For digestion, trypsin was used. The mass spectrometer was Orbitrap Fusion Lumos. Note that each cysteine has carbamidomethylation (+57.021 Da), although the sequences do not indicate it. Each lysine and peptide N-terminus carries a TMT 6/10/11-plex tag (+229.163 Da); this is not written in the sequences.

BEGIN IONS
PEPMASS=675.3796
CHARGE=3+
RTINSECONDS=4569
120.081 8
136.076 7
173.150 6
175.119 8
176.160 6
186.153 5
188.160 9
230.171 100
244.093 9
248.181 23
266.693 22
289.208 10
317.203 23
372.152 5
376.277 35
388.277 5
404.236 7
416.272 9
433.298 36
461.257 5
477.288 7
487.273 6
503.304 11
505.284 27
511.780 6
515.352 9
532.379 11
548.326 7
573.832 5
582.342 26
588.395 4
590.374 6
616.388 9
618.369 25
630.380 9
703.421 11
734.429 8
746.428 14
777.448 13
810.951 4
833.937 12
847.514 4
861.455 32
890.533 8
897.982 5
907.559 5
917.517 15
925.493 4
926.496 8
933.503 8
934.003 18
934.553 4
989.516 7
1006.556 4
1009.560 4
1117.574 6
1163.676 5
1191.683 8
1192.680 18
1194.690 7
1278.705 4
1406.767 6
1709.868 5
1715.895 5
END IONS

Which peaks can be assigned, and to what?
230.171 intact tag, 376.277 y1, 861.455 b6, 505.284 b3, 582.342 y7(2+), 618.369 b4, 317.203 b1, 266.693 y2(2+), 746.428 b5, 777.448 y4-NH3, 532.379 y2, 289.208 a1, 630.380 y3-NH3, 244.093 internal-QD, 515.352 y2-NH3, 120.081 immonium F, 890.533 y5-NH3, 477.288 a3, 404.236 b2, 989.516 b7, 1117.574 b8, 487.273 b3-H2O, 590.374 a4, 1406.767 y9, 573.832 y7-NH3(2+), 372.152 internal-QDQ, 1163.676 y7, 907.559 y5, 810.951 y11(2+), 1278.705 y8

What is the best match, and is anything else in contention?
SSTIQDQQLFDRK
Conf.: secure
Probable co-eluting peptide: SVSLSVDGK, charge 2, m/z 675.41; its peaks: 416.272 b2, 433.298 y2, 503.304 b3, 548.326 y3, 616.388 b4, 703.421 b5, 734.429 y5, 847.514 y6, 917.517 b7